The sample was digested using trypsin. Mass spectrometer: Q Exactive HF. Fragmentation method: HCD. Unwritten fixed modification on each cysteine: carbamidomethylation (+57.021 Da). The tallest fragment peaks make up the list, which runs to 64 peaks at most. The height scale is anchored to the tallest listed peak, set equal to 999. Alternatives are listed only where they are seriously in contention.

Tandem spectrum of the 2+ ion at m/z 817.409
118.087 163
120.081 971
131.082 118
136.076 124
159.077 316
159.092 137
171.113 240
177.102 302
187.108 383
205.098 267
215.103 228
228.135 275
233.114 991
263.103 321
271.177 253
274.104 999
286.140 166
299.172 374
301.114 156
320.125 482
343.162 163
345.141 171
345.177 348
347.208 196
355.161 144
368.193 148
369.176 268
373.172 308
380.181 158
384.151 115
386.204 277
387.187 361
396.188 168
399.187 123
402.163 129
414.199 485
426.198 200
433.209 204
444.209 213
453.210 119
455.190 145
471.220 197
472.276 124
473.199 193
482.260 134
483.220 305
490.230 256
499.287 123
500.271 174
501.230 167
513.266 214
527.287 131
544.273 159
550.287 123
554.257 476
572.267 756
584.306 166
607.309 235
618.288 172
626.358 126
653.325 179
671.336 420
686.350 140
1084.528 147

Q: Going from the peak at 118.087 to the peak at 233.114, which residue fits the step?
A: A difference of 115.027 is observed; it matches aspartate (D), residue mass 115.027.

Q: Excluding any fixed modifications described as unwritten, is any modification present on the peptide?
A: The answer is no.

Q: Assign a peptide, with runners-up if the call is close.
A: SADVAGAVIDGAGLGFDV (99%)

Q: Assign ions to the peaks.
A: 118.09 is y1; 120.08 is immonium F; 131.08 is a2; 159.08 is b2; 171.11 is VA internal; 177.10 is GF-CO internal; 205.10 is GF internal; 215.10 is y2-H2O; 228.14 is VAG internal; 233.11 is y2; 263.10 is FD internal; 274.10 is b3; 286.14 is ADV internal; 299.17 is VAGA internal; 301.11 is DGAG internal; 320.13 is GFD internal; 343.16 is DVAG internal; 345.18 is a4; 355.16 is b4-H2O; 373.17 is b4; 380.18 is y3; 426.20 is b5-H2O; 433.21 is LGFD internal; 444.21 is b5; 483.22 is b6-H2O; 501.23 is b6; 544.27 is a7; 550.29 is y5; 554.26 is b7-H2O; 572.27 is b7; 607.31 is y6; 653.33 is b8-H2O; 671.34 is b8; 1084.53 is b13